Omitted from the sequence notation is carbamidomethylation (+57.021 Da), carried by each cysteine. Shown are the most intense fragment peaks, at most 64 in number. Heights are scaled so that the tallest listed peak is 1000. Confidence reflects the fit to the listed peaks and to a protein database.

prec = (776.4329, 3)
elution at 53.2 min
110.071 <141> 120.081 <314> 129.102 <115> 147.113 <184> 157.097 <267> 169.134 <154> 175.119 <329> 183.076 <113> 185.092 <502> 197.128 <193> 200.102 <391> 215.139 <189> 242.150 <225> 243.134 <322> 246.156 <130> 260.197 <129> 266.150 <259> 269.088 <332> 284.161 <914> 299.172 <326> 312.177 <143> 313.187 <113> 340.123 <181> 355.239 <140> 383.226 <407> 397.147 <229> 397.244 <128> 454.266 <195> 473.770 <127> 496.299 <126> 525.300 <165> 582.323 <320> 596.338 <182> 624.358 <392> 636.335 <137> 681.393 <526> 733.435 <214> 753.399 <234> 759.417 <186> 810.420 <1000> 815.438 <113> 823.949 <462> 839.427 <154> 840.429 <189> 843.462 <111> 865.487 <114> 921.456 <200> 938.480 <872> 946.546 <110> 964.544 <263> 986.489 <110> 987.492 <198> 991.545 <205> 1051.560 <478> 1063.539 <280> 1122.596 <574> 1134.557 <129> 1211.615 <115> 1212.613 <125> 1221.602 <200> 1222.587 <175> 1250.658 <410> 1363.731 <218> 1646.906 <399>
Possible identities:
1) SPVVAQVPSVLQALQGEGALAHR (0.99)
Modified residues: none | Chemical formula: C102H171N31O31 | Calculated monoisotopic mass: 2326.2757 Da | Bond coverage: 17 of 22 | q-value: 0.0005 | Termini: one end was not made by the enzyme
Identified fragments: 175.119 (y1), 312.177 (y2), 496.299 (y4), 624.358 (y6), 753.399 (y7), 810.420 (y8), 938.480 (y9), 1051.560 (y10), 1122.596 (y11), 1250.658 (y12), 1363.731 (y13), 1646.906 (y16), 823.949 (y16++), 185.092 (b2), 284.161 (b3), 383.226 (b4), 454.266 (b5), 582.323 (b6), 681.393 (b7), 964.544 (b10), 921.456 (y9-NH3), 815.438 (y16-NH3++), 266.150 (b3-H2O), 157.097 (a2), 169.134 (internal-PV-CO), 197.128 (internal-PV), 200.102 (internal-AQ), 242.150 (internal-LQ), 299.172 (internal-VAQ), 313.187 (internal-LQA), 397.244 (internal-PSVL), 525.300 (internal-PSVLQ), 596.338 (internal-PSVLQA), 110.071 (Imm-H)

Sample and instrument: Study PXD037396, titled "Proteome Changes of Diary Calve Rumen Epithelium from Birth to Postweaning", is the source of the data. The sample material stems from Bos taurus. The study follows how the rumen epithelium of dairy calves changes in protein make-up from birth to after weaning. Male Holstein calves were sampled at day 0, 30, 60 and 90 of age, five per age. Their rumen epithelium was profiled by label-free shotgun proteomics. The sample: strain: Holstein; material: rumen epithelium. Proteins were proteolysed with trypsin. The mass spectrometer used was Q Exactive HF, with HCD as the fragmentation method.